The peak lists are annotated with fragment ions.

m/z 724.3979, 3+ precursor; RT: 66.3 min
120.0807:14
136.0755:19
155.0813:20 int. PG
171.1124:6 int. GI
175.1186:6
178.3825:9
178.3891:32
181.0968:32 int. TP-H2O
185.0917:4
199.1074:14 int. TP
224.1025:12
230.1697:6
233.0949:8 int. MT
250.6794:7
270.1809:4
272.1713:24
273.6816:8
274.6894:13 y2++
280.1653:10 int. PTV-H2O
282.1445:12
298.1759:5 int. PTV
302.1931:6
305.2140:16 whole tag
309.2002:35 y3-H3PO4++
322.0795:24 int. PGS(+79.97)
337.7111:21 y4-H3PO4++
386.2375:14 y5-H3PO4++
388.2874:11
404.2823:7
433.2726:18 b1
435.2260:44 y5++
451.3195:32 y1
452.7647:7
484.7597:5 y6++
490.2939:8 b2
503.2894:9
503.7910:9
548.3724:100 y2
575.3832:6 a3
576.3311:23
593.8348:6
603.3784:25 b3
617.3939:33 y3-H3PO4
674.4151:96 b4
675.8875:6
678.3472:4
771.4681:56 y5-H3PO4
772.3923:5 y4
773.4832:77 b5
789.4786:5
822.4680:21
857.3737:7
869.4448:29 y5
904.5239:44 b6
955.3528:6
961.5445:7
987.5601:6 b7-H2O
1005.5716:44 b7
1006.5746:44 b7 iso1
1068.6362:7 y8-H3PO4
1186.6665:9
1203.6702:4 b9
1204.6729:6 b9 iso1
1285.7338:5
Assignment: (+304.21)-QGIAVMTPTVPGS(+79.97)PK(+304.21)
Match probability: 0.99
Precursor mass error: +0.0 ppm
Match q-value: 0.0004
Organism: Mus musculus
Residues whose order the peaks leave open: P8-T9, G12-S13

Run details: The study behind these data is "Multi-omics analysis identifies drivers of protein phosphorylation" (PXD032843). The sample was obtained from Mus musculus. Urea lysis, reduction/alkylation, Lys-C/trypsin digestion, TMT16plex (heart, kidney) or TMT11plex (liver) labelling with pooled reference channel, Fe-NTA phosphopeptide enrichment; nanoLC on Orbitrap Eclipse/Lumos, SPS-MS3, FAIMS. Digestion enzyme: trypsin. The technique used to fragment the peptides was HCD.